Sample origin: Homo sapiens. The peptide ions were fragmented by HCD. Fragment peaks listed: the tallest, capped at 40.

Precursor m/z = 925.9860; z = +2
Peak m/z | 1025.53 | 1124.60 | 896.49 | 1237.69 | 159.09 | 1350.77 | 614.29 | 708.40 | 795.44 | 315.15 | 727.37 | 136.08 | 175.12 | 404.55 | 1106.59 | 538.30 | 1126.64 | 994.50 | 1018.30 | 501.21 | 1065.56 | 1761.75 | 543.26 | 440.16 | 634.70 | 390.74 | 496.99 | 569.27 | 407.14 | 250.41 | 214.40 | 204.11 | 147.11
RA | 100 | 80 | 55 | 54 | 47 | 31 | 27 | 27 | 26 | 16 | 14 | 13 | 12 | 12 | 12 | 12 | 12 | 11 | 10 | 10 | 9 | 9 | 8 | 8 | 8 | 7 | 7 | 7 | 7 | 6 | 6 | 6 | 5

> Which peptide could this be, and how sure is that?
ADWQLLVETSGISIYR, probability 0.99

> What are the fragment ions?
ion	m/z
y1	175.12
y4	538.30
y6	708.40
y7	795.44
y8	896.49
y9	1025.53
y10	1124.60
y11	1237.69
y12	1350.77
b4	501.21
b5	614.29
b6	727.37
y10-H2O	1106.59
internal WQ	315.15
internal DWQL	543.26
immonium Y	136.08
immonium W	159.09

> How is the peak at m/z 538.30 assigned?
For m/z 538.30, the assignment is y4: the last 4 residues (SIYR), charge 1+.

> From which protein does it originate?
Phosphatidylcholine transfer protein (PCTP, Q9UKL6), residues 28 to 43.

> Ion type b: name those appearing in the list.
b4, b5 and b6.

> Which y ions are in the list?
y1, y4, y6, y7, y8, y9, y10, y11 and y12.